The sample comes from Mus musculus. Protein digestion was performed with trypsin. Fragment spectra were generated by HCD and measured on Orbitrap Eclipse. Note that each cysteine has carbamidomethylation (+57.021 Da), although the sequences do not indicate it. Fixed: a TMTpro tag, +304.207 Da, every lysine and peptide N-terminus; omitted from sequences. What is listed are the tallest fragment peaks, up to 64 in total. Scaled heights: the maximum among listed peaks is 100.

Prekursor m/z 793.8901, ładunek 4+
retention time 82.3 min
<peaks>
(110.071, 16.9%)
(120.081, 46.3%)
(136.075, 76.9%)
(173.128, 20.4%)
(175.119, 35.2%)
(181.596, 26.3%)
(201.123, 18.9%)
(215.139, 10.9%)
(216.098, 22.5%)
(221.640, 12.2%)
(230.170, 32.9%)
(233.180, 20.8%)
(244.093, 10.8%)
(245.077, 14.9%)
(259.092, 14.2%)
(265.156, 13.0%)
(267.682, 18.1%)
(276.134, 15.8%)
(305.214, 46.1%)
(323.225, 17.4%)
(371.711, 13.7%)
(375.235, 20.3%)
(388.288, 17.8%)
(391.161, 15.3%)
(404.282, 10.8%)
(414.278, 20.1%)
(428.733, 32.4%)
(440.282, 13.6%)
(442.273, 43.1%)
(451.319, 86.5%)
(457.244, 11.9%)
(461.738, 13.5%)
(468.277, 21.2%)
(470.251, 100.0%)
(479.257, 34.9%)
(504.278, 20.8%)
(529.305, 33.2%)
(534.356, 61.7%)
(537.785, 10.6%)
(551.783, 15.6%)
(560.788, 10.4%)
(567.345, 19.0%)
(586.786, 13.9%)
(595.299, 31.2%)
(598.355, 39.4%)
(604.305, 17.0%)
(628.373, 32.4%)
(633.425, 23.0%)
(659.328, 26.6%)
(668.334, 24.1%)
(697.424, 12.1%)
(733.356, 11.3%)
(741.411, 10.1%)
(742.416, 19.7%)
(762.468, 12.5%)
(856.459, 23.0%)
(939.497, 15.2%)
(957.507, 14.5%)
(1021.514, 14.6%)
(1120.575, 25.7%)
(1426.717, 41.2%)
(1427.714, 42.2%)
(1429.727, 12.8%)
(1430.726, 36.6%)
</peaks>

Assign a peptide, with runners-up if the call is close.
HSVNNTYSQFQDEYSLEEVM(ox)K
Match probability: 99%

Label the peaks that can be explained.
110.071 (imm(H)) | 120.081 (imm(F)) | 136.075 (imm(Y)) | 173.128 (int. SL-CO) | 201.123 (int. SL) | 216.098 (int. NT) | 221.640 (b1++) | 244.093 (int. QD) | 245.077 (int. DE) | 259.092 (int. EE) | 265.156 (b2++) | 276.134 (int. QF) | 305.214 (intact tag) | 371.711 (b4++) | 391.161 (int. FQD) | 414.278 (a1) | 428.733 (b5++) | 442.273 (b1) | 451.319 (y1) | 470.251 (b6-H2O++) | 479.257 (b6++) | 529.305 (b2) | 534.356 (y2-CH4SO) | 551.783 (b7-H2O++) | 560.788 (b7++) | 595.299 (b8-H2O++) | 598.355 (y2) | 604.305 (b8++) | 628.373 (b3) | 633.425 (y3-CH4SO) | 659.328 (b9-H2O++) | 668.334 (b9++) | 697.424 (y3) | 733.356 (b10-NH3++) | 742.416 (b4) | 762.468 (y4-CH4SO) | 856.459 (b5) | 939.497 (b6-H2O) | 957.507 (b6) | 1120.575 (b7) | 1429.727 (y9-H2O)
Probable second peptide in the scan: YVSSLTEEISR, charge 2, m/z 794.43; its peaks: 175.119 (y1) | 375.235 (y3) | 504.278 (y4) | 567.345 (b2) | 741.411 (b4) | 1021.514 (y9)